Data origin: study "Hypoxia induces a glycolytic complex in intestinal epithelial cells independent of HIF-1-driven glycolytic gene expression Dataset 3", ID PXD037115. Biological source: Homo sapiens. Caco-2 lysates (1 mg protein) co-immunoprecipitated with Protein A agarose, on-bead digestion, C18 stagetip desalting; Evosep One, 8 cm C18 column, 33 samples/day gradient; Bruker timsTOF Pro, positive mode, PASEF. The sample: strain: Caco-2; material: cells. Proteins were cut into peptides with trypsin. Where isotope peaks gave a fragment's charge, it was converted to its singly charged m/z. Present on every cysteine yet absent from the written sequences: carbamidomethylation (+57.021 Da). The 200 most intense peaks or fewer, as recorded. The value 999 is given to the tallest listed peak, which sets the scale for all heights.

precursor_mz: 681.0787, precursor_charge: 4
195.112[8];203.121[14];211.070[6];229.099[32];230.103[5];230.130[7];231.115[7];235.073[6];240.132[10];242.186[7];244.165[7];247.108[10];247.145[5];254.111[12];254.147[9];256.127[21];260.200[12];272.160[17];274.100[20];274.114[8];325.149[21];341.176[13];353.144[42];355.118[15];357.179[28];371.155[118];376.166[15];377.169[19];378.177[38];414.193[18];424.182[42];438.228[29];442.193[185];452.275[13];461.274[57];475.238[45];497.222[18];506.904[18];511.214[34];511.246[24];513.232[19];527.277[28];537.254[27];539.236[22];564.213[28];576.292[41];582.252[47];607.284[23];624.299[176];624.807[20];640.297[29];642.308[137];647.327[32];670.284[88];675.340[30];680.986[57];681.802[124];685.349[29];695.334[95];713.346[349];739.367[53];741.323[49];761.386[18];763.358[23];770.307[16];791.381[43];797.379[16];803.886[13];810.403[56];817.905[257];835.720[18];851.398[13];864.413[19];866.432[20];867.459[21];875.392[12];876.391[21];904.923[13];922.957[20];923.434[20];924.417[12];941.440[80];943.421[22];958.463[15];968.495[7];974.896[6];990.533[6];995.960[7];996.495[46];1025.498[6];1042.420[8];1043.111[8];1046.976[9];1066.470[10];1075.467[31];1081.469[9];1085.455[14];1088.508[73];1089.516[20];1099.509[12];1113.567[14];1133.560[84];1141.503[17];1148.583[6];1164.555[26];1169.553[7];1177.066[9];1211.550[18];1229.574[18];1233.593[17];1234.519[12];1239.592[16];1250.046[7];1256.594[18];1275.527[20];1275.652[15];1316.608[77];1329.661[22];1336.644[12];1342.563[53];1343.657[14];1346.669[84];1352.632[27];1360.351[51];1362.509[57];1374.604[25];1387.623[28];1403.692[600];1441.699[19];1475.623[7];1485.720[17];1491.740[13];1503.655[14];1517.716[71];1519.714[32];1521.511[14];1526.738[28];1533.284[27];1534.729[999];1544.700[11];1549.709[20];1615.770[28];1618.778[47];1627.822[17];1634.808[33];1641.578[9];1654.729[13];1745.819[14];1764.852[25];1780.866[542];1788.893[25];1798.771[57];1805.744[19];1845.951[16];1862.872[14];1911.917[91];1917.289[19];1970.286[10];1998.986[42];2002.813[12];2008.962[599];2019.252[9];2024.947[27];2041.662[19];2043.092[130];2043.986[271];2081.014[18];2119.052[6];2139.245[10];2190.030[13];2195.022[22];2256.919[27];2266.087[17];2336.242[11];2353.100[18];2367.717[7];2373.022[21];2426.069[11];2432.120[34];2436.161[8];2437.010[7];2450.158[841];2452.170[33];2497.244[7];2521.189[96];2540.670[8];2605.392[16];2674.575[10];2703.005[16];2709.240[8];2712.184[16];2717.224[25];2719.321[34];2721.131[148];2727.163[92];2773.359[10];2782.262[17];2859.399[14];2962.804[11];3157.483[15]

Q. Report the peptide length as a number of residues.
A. Number of residues: 25.

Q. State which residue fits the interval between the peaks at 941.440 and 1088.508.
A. That is a gap of 147.068, so it matches phenylalanine (F) (residue mass 147.068).

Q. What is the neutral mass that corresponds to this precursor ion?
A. 2720.286 Da, which is the difference m/z − 1.00728 multiplied by 4.

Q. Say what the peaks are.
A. y2 = 260.200, y4 = 461.274, y5 = 576.292, y6 = 739.367, y7 = 867.459, y8 = 996.495, y9 = 1133.560, y10++ = 624.299, y11 = 1346.669, y12 = 1403.692, y13 = 1534.729, y15 = 1780.866, y16 = 1911.917, y17 = 2008.962, y19 = 2195.022, y20 = 2266.087, y21 = 2353.100, y21++ = 1177.066, y22 = 2450.158, y23 = 2521.189, b3 = 272.160, b6 = 527.277, b7 = 642.308, b8 = 713.346, b9 = 810.403, b10 = 941.440, b11 = 1088.508, y2-H2O = 242.186, y10-H2O = 1229.574, y11-NH3 = 1329.661, y13-NH3 = 1517.716, y14-H2O = 1615.770, y22-H2O = 2432.120, b3-H2O = 254.147, b5-H2O = 438.228, b8-H2O = 695.334, b10-H2O = 923.434, b12-H2O = 1169.553, a3 = 244.165, a8 = 685.349, int(VM-CO) = 203.121, int(PM) = 229.099, int(VM) = 231.115, int(FV) = 247.145, int(SAP) = 256.127, int(PSAD) = 371.155, int(PMF) = 376.166, int(PSADA) = 442.193, int(PMFV) = 475.238, int(PM) isotope = 230.103, y10++ isotope = 624.807, b11 isotope = 1089.516

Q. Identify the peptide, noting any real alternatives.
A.
* ISAPSADAPMFVMGVNHEKYDNSLK [99%]

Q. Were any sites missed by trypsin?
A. Cleavage did not occur after K19; the total is 1.

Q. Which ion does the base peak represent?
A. The signal at m/z 1534.729 corresponds to y13, namely the last 13 residues (MGVNHEKYDNSLK), charge 1+.

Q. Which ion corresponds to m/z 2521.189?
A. The peak at m/z 2521.189 belongs to y23, i.e. the last 23 residues (APSADAPMFVMGVNHEKYDNSLK), charge 1+.

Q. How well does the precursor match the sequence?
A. The calculated value is m/z 681.0807, and the resulting error is -3.0 ppm.